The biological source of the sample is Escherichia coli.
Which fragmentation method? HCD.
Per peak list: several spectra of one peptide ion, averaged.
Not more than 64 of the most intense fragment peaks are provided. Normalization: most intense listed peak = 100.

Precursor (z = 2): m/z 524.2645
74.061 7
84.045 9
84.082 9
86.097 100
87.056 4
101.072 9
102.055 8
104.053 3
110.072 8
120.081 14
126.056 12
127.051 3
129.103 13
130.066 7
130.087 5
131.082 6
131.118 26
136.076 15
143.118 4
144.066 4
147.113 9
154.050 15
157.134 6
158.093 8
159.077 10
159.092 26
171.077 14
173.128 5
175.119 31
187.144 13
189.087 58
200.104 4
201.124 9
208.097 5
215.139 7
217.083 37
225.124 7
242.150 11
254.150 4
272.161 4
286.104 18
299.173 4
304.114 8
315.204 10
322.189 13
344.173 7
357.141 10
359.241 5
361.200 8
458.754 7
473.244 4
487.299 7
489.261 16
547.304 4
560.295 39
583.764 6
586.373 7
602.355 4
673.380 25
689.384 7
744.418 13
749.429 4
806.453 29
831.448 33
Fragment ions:
* 175.119 = y_1 +R
* 361.200 = y_2 +W
* 489.261 = y_3 +Q
* 560.295 = y_4 +A
* 673.380 = y_5 +L
* 744.418 = y_6 +A
* 831.448 = y_7 +S
* 217.083 = b_2 +SE
* 304.114 = b_3 +S
* 158.093 = y_1-NH3
* 344.173 = y_2-NH3
* 286.104 = b_3-H2O
* 357.141 = b_4-H2O
* 189.087 = a_2
* 131.082 = int(SA-CO)
* 159.077 = int(SA)
* 200.104 = int(AQ)
* 254.150 = int(SAL-H2O)
* 272.161 = int(SAL)
* 84.045 = imm. E-H2O
* 86.097 = imm. L/I
* 101.072 = imm. Q
* 102.055 = imm. E
* 159.092 = imm. W
First choice: SESALAQWR
Estimated confidence: confident
Modified residues: none
Monoisotopic mass: 1046.5145 Da
Protein: Uncharacterized protein YphG (yphG, P76585)
Location: 649-657
Order not fixed by the main ion series: S1-E2